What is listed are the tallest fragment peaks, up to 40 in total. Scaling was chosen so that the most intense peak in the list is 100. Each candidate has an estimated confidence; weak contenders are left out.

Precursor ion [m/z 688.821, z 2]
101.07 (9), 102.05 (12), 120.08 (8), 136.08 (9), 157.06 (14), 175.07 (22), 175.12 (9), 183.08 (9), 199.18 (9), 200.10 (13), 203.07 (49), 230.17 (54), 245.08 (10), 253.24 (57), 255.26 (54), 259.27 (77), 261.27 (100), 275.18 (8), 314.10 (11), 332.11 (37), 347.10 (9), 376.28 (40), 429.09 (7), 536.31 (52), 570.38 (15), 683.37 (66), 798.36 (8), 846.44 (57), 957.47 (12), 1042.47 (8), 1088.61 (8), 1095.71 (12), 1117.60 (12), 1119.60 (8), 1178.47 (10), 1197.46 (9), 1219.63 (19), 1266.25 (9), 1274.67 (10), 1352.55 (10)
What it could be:
  SDEAQYFC(cam)K(tmt): 0.99
Modifications: carbamidomethylation on C8 and a TMT 6/10/11-plex tag on K9 | Monoisotopic mass: 1375.6281 Da | Intensity explained: 46% | Backbone bonds with an ion: 6 of 8 | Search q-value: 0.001 | Taxon: Mytilus galloprovincialis | Residues the ladder does not order: S1-D2, A4-Q5
Explained peaks: y(1) +K(tmt) 376.28, y(2) +C(cam) 536.31, y(3) +F 683.37, y(4) +Y 846.44, b(2) +SD 203.07, b(3) +E 332.11, y(5)-NH3 957.47, b(3)-H2O 314.10, a(2) 175.07, imm(Q) 101.07, imm(E) 102.05, imm(F) 120.08, imm(Y) 136.08, cleaved tag 230.17

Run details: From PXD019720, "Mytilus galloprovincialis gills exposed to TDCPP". Sampled organism(s): Mytilus galloprovincialis. Conditions of this sample: run type: fraction series; material: gills; mixed conditions: control, solvent control (acetone) and TDCPP 10 µg/L at 7 and 28 days; extract: high pH reversed-phase peptide fraction; fraction: fraction 1. The protein sample was treated with trypsin for digestion. The instrument used was LTQ Orbitrap Elite.